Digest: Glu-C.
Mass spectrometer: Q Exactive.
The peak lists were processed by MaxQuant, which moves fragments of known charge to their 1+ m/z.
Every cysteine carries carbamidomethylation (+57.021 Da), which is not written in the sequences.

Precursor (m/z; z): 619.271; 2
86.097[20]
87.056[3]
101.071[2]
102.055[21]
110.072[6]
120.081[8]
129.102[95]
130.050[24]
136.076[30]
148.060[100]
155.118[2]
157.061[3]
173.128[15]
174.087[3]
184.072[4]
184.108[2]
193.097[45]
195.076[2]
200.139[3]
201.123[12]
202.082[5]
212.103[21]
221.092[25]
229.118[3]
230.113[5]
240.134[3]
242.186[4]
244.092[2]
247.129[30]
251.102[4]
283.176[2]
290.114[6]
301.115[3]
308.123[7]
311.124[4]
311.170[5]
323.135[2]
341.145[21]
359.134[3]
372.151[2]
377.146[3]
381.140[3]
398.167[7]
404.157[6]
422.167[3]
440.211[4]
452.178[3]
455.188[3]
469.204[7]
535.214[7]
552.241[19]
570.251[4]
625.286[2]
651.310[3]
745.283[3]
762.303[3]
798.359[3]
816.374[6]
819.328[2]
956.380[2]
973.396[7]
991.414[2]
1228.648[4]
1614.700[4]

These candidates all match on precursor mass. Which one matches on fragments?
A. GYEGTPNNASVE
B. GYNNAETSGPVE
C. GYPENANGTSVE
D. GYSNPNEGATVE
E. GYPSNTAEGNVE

Selected: D, GYSNPNEGATVE.

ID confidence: 99%
Annotation:
87.056  imm. N
102.055  imm. E
130.050  y1-H2O
136.076  imm. Y
148.060  y1
173.128  internal TV-CO
174.087  internal SN-CO
184.072  internal SN-H2O
184.108  internal NP-CO
193.097  a2
201.123  internal TV
202.082  internal SN
212.103  internal NP
221.092  b2
229.118  y2-H2O
230.113  internal GAT
244.092  internal NE
247.129  y2
251.102  internal YS
290.114  b3-H2O
301.115  internal NEG
308.123  b3
323.135  internal PNE-H2O
341.145  internal PNE
372.151  internal NEGA
398.167  internal PNEG
404.157  b4-H2O
422.167  b4
455.188  internal NPNE
469.204  internal PNEGA
570.251  internal PNEGAT
745.283  b7-NH3
762.303  b7
798.359  y8-H2O
816.374  y8
819.328  b8
973.396  b10-H2O
991.414  b10